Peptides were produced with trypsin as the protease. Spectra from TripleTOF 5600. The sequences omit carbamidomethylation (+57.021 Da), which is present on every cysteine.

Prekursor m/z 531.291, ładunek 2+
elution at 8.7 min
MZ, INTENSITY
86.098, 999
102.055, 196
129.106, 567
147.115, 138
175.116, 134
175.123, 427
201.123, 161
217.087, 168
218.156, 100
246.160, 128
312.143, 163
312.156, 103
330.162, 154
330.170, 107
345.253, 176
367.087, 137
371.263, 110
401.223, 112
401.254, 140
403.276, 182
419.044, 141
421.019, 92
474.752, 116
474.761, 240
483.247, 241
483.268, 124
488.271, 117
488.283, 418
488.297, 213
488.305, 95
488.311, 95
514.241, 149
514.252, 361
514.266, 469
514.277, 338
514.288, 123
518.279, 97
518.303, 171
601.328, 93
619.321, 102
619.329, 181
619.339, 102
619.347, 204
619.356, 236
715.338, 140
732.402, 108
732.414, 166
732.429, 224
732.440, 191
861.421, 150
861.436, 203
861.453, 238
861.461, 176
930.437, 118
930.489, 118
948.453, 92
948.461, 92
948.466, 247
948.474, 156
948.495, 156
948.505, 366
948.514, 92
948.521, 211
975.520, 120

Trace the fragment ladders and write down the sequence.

The neutral mass is 1060.567 Da for the 2+ precursor at m/z 531.291.

Starting from water plus a proton (19.018), the y series reads from the C-terminus:
y1 147.115: +128.097 = K
y(n) 518.303: +371.188 = a gap, left open
y(n) 619.339: +101.036 = T
y(n) 732.429: +113.090 = L/I
y(n) 861.461: +129.032 = E
y(n) 948.495: +87.034 = S
Delta mass, final y ion to intact peptide (MH+): 113.08 = L/I

For the b series, read from the N-terminus and start from a proton (1.007):
b2 201.123: +200.116 = a mass that would fit L/I + S, or T + V
b3 330.162: +129.039 = E

Sequence with mass gaps: LSELT<gap 371.188>K. Leu and Ile weigh the same, so both are written L.

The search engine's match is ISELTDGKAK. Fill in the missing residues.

371.188 = DGKA (calculated 371.180)
Peptide mass: 1060.576 Da (calculated).

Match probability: 99%
Matched peaks:
  86.098 L/I immonium
  102.055 E immonium
  147.115 y1
  201.123 b2
  312.156 b3-H2O
  330.162 b3
  474.752 y9^2
  518.303 y5
  601.328 y6-H2O
  619.339 y6
  732.429 y7
  861.461 y8
  930.489 y9-H2O
  948.495 y9